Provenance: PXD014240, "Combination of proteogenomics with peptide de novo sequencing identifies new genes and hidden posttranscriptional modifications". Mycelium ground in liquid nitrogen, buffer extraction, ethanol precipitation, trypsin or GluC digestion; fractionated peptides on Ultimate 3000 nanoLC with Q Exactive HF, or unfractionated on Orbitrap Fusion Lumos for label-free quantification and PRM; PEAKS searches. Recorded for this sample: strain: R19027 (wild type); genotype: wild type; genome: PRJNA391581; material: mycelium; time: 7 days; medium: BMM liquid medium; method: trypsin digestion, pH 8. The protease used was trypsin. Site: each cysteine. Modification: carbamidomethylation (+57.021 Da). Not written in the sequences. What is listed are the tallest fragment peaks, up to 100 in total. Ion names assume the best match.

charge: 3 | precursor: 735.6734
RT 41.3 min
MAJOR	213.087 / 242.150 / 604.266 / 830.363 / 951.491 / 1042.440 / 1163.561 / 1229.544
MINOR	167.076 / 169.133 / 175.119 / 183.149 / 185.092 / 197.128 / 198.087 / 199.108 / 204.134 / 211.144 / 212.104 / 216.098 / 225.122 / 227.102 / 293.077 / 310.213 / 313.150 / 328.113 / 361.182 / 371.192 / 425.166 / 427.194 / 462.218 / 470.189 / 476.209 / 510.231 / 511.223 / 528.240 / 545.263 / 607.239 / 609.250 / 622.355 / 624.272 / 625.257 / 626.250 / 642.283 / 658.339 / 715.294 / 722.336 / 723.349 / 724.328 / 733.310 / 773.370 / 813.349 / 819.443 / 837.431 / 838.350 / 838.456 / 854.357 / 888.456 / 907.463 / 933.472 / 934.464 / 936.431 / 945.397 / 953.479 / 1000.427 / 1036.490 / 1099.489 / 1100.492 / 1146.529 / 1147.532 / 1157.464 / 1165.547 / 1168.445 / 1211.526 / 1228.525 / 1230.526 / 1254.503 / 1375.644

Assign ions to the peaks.
175.12: y1, 361.18: y3, 476.21: y4, 604.27: y5, 733.31: y6, 830.36: y7, 945.40: y8, 1042.44: y9, 1157.46: y10, 197.13: b2, 310.21: b3, 622.36: b6, 951.49: b9, 1163.56: b11, 1375.64: b13, 715.29: y6-H2O, 819.44: b8-H2O, 933.47: b9-H2O, 934.46: b9-NH3, 1146.53: b11-NH3, 169.13: a2, 183.15: internal PI-CO, 185.09: internal PD-CO, 198.09: internal NT-H2O, 199.11: internal PE-CO, 211.14: internal PI, 212.10: internal PN, 213.09: internal PD, 216.10: internal NT, 227.10: internal PE, 313.15: internal PNT, 328.11: internal DPD, 425.17: internal PDPD, 427.19: internal PNTN, 470.19: internal DPEQ, 528.24: internal PNTNT, 642.28: internal PNTNTN, 1147.53: b11-NH3 13C

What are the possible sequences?
VPIPNTNTNPDPDPEQDADR
Confidence in the match: 99%
Probable second peptide in the scan: LQEVYDLM[Oxidation]EEGK (2+), giving 204.13: y2, 242.15: b2, 371.19: b3, 462.22: y4, 609.25: y5, 722.34: y6, 1000.43: y8, 1099.49: y9